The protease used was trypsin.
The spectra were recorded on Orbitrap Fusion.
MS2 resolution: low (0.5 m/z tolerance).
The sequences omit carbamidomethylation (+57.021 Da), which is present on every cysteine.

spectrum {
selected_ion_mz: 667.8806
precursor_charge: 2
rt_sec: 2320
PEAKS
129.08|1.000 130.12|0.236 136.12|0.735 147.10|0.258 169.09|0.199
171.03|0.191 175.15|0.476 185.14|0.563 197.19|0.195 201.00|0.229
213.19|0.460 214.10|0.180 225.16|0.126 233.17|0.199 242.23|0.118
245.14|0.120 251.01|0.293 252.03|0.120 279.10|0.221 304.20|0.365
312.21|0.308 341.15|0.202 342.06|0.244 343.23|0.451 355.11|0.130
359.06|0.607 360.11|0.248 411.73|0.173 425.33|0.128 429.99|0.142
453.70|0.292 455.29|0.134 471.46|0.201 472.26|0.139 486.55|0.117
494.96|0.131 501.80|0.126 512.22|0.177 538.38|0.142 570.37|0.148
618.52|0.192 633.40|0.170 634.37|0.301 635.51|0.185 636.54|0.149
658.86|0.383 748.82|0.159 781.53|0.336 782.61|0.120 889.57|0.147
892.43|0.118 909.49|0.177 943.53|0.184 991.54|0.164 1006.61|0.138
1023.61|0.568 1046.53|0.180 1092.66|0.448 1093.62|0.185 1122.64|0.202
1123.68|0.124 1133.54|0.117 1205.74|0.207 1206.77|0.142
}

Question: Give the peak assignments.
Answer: y1 at 175.15, y3 at 425.33, y4 at 538.38, y6 at 781.53, y7 at 909.49, y7^2 at 455.29, y9 at 1122.64, y10^2 at 618.52, b2 at 213.19, b9-NH3 at 1006.61, a2 at 185.14, y2 or b3 at 312.21, b8-H2O or y7-NH3 at 892.43, y8 or b9 at 1023.61, p-H2O^2 at 658.86, y6 M+1 at 782.61, y9 M+1 at 1123.68

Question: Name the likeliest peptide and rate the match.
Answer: VLVNQNELLHR (99%)